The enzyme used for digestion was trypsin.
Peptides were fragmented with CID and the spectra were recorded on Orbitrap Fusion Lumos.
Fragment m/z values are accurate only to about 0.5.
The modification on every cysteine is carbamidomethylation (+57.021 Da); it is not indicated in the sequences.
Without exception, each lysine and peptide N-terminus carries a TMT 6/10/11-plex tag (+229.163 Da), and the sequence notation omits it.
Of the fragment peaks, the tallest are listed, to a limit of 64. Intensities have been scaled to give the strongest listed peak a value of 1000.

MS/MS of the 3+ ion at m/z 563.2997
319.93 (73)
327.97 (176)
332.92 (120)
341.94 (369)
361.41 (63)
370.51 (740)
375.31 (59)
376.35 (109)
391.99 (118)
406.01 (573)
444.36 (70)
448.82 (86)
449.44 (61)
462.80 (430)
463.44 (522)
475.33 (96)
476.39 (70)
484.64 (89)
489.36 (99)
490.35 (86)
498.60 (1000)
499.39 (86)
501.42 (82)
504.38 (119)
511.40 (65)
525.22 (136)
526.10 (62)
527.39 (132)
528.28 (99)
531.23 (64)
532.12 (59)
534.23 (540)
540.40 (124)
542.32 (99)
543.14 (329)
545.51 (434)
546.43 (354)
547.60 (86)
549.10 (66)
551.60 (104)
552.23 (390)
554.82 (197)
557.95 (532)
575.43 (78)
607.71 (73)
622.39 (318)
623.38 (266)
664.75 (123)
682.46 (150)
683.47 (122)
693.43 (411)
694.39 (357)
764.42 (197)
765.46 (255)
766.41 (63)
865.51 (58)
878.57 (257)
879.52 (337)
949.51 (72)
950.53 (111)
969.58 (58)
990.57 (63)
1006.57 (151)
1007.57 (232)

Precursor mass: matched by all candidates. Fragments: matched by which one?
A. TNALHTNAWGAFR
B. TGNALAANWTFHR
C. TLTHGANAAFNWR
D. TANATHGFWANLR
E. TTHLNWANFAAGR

Answer C: TLTHGANAAFNWR. b and y ion matches: 3 for A, 2 for B, 19 for C, 1 for D and 5 for E.

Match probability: 0.99
Peak annotations: 341.94 [b4++], 361.41 [y2], 370.51 [b5++], 406.01 [b6++], 444.36 [b2], 462.80 [b7++], 475.33 [y3], 489.36 [b8-H2O++], 498.60 [b8++], 527.39 [b3-H2O], 534.23 [b9++], 545.51 [b3], 622.39 [y4], 664.75 [b11++], 682.46 [b4], 693.43 [y5], 764.42 [y6], 878.57 [y7], 949.51 [y8], 1006.57 [y9]